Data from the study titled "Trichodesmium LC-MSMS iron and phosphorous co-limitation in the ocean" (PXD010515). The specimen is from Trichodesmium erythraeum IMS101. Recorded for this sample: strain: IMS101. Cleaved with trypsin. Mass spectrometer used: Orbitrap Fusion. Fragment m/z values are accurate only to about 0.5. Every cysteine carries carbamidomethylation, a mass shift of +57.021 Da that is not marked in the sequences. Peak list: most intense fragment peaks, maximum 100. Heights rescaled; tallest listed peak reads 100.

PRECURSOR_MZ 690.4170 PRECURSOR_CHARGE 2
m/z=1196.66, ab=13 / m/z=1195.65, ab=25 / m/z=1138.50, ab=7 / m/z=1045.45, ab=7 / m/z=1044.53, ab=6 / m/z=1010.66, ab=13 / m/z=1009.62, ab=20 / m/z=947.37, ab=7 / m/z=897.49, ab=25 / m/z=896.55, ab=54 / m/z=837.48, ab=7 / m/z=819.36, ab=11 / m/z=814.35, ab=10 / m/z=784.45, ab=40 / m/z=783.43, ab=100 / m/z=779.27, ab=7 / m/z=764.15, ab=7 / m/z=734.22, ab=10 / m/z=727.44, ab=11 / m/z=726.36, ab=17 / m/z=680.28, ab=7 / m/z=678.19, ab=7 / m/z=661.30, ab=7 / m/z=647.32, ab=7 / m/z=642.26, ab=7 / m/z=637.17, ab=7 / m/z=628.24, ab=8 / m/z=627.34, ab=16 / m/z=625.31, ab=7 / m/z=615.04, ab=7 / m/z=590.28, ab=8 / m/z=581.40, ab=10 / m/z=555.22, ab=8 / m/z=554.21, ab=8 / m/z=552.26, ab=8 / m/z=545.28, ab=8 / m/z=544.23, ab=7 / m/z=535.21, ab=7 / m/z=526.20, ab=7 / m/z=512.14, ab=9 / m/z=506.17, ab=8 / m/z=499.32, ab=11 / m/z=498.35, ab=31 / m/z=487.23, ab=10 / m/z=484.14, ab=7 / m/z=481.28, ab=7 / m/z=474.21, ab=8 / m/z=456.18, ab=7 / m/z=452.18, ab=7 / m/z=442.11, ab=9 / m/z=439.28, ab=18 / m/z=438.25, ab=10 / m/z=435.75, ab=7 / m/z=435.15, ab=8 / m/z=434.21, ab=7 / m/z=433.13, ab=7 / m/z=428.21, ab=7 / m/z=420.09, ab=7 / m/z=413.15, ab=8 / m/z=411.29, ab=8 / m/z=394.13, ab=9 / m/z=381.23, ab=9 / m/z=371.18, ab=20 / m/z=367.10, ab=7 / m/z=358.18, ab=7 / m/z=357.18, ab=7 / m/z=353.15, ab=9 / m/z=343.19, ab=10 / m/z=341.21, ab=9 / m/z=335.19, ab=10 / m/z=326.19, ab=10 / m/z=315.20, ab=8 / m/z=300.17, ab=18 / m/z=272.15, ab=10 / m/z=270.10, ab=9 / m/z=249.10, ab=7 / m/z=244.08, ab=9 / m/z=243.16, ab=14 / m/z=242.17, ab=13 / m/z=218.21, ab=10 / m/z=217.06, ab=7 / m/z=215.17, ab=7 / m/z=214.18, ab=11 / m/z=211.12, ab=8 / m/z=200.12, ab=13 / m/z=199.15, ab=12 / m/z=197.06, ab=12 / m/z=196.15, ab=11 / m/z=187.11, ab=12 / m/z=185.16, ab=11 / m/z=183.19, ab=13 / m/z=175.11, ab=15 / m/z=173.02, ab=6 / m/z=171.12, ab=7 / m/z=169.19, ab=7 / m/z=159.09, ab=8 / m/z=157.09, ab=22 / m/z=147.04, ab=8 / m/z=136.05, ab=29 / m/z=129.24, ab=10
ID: AIGELLGVEPLLR (99%)
Calculated monoisotopic mass: 1378.8184 Da
Share of listed intensity explained: 44%
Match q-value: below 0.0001
Precursor neutral mass: 1378.819 Da
Order not shown by the fragments: A1-I2, P10-L12
Peak annotations: [(175.11, "y1 +R"), (498.35, "y4 +PLL"), (627.34, "y5 +E"), (726.36, "y6 +V"), (783.43, "y7 +G"), (896.55, "y8 +L"), (1009.62, "y9 +L"), (1195.65, "y11 +GE"), (185.16, "b2 +AI"), (242.17, "b3 +G"), (371.18, "b4 +E"), (484.14, "b5 +L"), (270.10, "y2-18"), (481.28, "y4-17"), (353.15, "b4-18"), (214.18, "a3"), (343.19, "a4"), (456.18, "a5"), (157.09, "a2 or y1-18"), (499.32, "y4 13C"), (628.24, "y5 13C"), (727.44, "y6 13C"), (784.45, "y7 13C"), (897.49, "y8 13C"), (1010.66, "y9 13C"), (1196.66, "y11 13C")]